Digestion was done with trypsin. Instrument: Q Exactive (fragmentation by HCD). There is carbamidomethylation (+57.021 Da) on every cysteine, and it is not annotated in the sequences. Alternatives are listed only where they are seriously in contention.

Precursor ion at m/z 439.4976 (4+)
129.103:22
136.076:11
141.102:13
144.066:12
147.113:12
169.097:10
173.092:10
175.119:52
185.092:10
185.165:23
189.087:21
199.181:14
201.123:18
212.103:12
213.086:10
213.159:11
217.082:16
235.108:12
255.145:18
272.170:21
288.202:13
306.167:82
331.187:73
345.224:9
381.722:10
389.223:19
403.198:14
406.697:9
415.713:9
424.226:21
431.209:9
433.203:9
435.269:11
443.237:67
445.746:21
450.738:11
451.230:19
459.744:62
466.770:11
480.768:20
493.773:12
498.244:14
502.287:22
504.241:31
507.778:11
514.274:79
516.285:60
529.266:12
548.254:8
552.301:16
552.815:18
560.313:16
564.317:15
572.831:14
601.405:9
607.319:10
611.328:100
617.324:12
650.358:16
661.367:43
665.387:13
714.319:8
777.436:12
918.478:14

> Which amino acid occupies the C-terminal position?
The residue is arginine (R).

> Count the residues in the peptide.
A total of 16 residues.

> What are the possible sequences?
HKQEPNLALLPAGNPR
Assignment confidence: 0.99

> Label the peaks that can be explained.
internal PA-28 141.102; internal PA 169.097; y1 175.119; internal PN 212.103; y2-17 255.145; y2 272.170; y6^2 306.167; b7-17^2 415.713; b7^2 424.226; y4 443.237; b8-18^2 450.738; b8-17^2 451.230; b8^2 459.744; b9-17^2 507.778; y5 514.274; b9^2 516.285; b10-17^2 564.317; b10^2 572.831; y6 611.328; b8 918.478

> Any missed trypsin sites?
The missed-cleavage count is 1, with no cut after K2.

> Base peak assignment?
Ion: y6. m/z: 611.328. Corresponds to the last 6 residues (PAGNPR), charge 1+.

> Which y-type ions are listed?
y1, y2, y4, y5 and y6.

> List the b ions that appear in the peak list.
b7, b8, b9 and b10.